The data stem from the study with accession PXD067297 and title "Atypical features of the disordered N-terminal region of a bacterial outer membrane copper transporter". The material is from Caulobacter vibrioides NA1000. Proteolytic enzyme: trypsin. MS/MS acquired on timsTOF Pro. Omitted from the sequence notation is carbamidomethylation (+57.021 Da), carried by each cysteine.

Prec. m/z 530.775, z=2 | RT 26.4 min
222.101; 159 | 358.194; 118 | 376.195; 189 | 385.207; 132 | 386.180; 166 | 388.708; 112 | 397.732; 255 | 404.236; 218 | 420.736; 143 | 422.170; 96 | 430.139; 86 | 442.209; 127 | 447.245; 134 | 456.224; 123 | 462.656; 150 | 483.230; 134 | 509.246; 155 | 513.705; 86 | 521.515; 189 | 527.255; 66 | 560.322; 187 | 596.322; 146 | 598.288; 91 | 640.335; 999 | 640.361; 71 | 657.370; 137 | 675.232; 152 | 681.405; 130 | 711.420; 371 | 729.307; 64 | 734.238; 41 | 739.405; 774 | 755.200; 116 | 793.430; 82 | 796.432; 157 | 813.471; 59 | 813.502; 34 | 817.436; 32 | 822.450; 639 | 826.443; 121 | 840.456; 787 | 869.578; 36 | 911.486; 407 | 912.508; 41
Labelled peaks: b8++ (420.74); b9-H2O++ (447.25); b5-H2O (509.25); b5 (527.26); b6 (640.34); b7 (739.41); b8-H2O (822.45); b8 (840.46); b9 (911.49)
Best candidate: RPDGTLVTAM [very high]
PTMs: none | Calculated monoisotopic mass: 1059.5383 Da | Share of listed intensity explained: 48% | Bond coverage: 5 of 9 | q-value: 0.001 | Precursor neutral mass: 1059.535 Da | Stretches of unproven order: R1-T5